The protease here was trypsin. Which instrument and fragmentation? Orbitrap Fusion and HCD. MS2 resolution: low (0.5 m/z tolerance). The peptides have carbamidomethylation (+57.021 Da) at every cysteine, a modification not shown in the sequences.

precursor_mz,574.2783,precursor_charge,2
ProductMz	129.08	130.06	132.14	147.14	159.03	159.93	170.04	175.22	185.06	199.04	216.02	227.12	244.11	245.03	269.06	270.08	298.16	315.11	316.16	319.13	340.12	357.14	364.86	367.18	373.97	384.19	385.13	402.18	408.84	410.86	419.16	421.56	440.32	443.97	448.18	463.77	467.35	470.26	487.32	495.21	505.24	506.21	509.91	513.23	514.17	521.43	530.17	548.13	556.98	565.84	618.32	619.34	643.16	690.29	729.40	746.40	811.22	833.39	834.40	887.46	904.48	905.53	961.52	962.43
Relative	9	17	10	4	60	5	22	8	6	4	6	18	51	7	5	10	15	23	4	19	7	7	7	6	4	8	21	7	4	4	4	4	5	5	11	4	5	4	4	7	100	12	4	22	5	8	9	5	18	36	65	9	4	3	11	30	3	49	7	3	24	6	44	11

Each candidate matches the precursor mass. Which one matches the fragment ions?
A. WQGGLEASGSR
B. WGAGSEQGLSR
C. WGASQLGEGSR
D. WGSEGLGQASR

C
Matched b and y ion counts: 5 for A, 6 for B, 15 for C and 6 for D.

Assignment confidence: very strong, 99%
Annotation: y1 (175.22), y3 (319.13), y4 (448.18), y5 (505.24), y6 (618.32), y7 (746.40), y8 (833.39), y9 (904.48), y10 (961.52), b2 (244.11), b3 (315.11), b4 (402.18), b5 (530.17), y5-H2O (487.32), y7-NH3 (729.40), y9-NH3 (887.46), b2-NH3 (227.12), b3-NH3 (298.16), b4-H2O (384.19), b4-NH3 (385.13), b5-NH3 (513.23), a2 (216.02), y5 iso1 (506.21), b5-NH3 iso1 (514.17), y6 iso1 (619.34), y8 iso1 (834.40), y9 iso1 (905.53), y10 iso1 (962.43)